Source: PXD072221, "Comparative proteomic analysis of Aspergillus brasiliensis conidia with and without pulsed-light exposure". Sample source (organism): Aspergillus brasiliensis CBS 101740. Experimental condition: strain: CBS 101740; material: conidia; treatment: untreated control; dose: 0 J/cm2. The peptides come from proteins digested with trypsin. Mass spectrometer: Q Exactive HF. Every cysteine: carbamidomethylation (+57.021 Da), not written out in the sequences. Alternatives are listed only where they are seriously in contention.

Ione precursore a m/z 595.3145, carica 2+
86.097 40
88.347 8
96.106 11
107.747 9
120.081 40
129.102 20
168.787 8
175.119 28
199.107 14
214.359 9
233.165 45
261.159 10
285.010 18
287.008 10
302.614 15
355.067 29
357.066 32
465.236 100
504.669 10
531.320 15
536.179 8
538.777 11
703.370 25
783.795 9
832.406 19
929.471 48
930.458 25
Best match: IFPEGDKLDR (99%)
Modified residues: none
Intensity explained: 62%
Protein's organism: Aspergillus brasiliensis
Precursor neutral mass: 1188.614 Da
Peak identities:
| m/z | ion |
|---|---|
| 86.097 | imm. L/I |
| 120.081 | imm. F |
| 175.119 | y1 |
| 233.165 | a2 |
| 261.159 | b2 |
| 465.236 | y8(2+) |
| 531.320 | y4 |
| 538.777 | y9(2+) |
| 703.370 | y6 |
| 832.406 | y7 |
| 929.471 | y8 |